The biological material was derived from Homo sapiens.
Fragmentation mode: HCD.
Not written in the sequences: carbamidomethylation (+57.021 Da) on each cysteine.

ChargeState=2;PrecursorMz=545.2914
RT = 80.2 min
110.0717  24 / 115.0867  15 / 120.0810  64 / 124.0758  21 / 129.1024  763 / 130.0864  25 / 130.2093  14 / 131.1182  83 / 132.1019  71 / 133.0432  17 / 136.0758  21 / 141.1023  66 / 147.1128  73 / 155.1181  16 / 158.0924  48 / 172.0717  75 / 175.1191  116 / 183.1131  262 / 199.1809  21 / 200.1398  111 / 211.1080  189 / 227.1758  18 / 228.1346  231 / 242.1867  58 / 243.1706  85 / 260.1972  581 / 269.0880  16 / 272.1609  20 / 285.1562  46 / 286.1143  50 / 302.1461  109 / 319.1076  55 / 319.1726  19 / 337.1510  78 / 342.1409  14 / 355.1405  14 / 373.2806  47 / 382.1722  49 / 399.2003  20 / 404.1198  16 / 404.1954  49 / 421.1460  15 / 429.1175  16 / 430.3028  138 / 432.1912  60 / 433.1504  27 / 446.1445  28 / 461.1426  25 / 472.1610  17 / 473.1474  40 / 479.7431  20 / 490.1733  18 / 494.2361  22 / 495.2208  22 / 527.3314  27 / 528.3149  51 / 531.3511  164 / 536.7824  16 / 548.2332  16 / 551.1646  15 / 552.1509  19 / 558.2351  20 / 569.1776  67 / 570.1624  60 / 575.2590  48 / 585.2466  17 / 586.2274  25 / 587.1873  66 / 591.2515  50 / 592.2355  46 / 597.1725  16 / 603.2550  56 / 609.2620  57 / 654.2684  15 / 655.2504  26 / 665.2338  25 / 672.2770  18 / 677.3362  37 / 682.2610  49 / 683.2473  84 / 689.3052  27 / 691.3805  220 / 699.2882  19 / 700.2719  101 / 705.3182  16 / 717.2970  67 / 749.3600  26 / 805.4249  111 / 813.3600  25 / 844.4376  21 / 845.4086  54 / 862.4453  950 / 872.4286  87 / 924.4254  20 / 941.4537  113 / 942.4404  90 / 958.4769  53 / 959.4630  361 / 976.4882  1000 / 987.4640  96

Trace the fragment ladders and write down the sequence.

Precursor (2+) at m/z 545.2914: neutral mass 1088.568 Da.

From a start of water plus a proton (19.018), the y ions read from the C-terminal end:
y1 132.1019: +113.0841 = L/I
y2 260.1972: +128.0953 = K
y3 373.2806: +113.0834 = L/I
y4 430.3028: +57.0222 = G
y5 531.3511: +101.0483 = T
y6 691.3805: +160.0294 = C(+57.02)
y7 805.4249: +114.0444 = N
y8 862.4453: +57.0204 = G
y9 976.4882: +114.0429 = N
How far from the last y ion to MH+? 113.09 = L/I

b ions read from the N-terminal end; the starting point is a proton (1.007):
b2 228.1346: +227.1273 = a gap (could be A + R, or L/I + N, or Q + V, in either order)
b3 285.1562: +57.0216 = G
b4 399.2003: +114.0441 = N
b(n) 717.2970: +318.0967 = a gap of unknown composition
b(n) 958.4769: +241.1799 = a gap (could be K + L/I, in either order)
MH+ less water exceeds the last b ion by 113.09, corresponding to L/I

The match is INGNCTGIKI (calculated mass 1088.565 Da). Caveat: nothing in these steps tells L from I.

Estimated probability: 0.99
Peak annotations:
- y(1), 132.1019
- y(2), 260.1972
- y(3), 373.2806
- y(4), 430.3028
- y(5), 531.3511
- y(6), 691.3805
- y(7), 805.4249
- y(8), 862.4453
- y(9), 976.4882
- b(2), 228.1346
- b(3), 285.1562
- b(4), 399.2003
- b(7), 717.2970
- b(9), 958.4769
- b(9)²⁺, 479.7431
- y(2)-H2O, 242.1867
- y(2)-NH3, 243.1706
- y(8)-H2O, 844.4376
- y(9)-NH3, 959.4630
- b(2)-NH3, 211.1080
- b(4)-NH3, 382.1722
- b(7)-H2O, 699.2882
- b(7)-NH3, 700.2719
- b(8)-NH3, 813.3600
- b(9)-NH3, 941.4537
- a(2), 200.1398
- a(7), 689.3052
- precursor-NH3²⁺, 536.7824
- int NG, 172.0717
- int TGI, 272.1609
- int NGN, 286.1143
- int CTG, 319.1076
- int CTGI, 432.1912
- int GNCT, 433.1504
- int NGNC, 446.1445
- immonium C(cam), 133.0432